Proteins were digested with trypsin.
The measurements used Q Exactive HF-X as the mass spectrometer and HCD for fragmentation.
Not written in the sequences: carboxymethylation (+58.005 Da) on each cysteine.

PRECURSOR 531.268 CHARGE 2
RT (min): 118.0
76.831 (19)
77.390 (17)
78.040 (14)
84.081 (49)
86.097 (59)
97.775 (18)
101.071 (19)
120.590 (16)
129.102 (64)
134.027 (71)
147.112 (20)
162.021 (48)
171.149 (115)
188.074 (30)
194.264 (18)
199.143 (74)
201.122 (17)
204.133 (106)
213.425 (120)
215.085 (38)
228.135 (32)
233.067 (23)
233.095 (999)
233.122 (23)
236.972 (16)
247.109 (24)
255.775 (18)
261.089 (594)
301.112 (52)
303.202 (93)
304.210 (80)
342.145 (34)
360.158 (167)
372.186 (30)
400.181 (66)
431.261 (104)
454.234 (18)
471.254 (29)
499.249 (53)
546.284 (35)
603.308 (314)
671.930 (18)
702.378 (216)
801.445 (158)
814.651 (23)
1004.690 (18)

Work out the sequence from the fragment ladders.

Charge 2+ and m/z 531.268 put the neutral mass of the precursor at 1060.521 Da.

The y series goes from the C-terminus, and its starting value is water plus a proton (19.018):
y1 147.112: +128.094 = K
y2 204.133: +57.021 = G
y3 303.202: +99.069 = V
y ion 431.261: +128.059 = maybe Q, or A + G; order not shown
y ion 546.284: +115.023 = D
y ion 603.308: +57.024 = G
y ion 702.378: +99.070 = V
y ion 801.445: +99.067 = V
Subtracting the last y ion from MH+: 260.08 = maybe C(+58.01) + V, or E + M; order not shown

From a start of one proton (1.007), the b ions read from the N-terminal end:
b2 261.089: +260.082 = maybe C(+58.01) + V, or E + M; order not shown
b3 360.158: +99.069 = V

From these steps alone: [gap 260.082]VVGD[gap 128.059]VGK.

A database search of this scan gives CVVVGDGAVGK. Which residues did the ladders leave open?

- C[Carboxymethyl]V: calculated 260.083, observed 260.082
- GA: calculated 128.059, observed 128.059
Whole peptide: calculated 1060.522 Da, measured 1060.521.

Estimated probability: 99%
Interpreted peaks: immonium K-NH3 (84.081) | y1-H2O (129.102) | a1 (134.027) | y1 (147.112) | internal VV-CO (171.149) | internal VV (199.143) | y2 (204.133) | internal GAV (228.135) | a2 (233.095) | b2 (261.089) | internal GDGA (301.112) | y3 (303.202) | b3-H2O (342.145) | b3 (360.158) | y5 (431.261) | y6 (546.284) | y7 (603.308) | y8 (702.378) | y9 (801.445)